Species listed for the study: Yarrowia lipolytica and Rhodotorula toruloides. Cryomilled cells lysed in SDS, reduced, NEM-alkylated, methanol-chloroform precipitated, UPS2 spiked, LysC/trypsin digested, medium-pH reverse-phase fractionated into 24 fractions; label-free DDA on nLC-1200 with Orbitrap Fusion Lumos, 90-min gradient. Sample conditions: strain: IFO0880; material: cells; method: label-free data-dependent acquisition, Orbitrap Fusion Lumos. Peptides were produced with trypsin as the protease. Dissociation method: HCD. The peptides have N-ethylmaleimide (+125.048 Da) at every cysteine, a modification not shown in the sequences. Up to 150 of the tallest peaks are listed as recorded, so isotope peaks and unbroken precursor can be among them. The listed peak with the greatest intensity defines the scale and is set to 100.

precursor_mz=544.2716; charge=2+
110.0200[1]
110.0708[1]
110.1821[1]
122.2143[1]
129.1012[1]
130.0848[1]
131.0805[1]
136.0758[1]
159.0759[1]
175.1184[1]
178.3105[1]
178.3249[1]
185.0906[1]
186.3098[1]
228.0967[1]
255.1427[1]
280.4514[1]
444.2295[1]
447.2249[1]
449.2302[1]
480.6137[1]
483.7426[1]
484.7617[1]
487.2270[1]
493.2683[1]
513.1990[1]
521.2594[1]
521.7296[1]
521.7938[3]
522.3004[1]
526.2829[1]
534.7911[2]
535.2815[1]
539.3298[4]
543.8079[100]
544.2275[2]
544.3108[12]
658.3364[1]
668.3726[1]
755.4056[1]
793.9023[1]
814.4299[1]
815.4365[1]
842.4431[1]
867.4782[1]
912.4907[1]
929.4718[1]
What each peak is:
539.3298 y5+
929.4718 y9+
755.4056 y7+
842.4431 y8+
175.1184 y1+
668.3726 y6+
159.0759 b2+
228.0967 b3-H2O+
131.0805 a2+
Peptide: ASSSSEPPIGR
Est. probability: 99%
Modifications: none
Precursor mass error: -1.7 ppm
Matched intensity: 7%
Bonds covered: 6 of 10
From protein: Ribosomal protein S9/S16-domain containing protein (FGENESH: predicted gene_3.396, A0A0K3C8M3)
Position in protein: 273-283
Order not fixed by the main ion series: A1-S2, P7-G10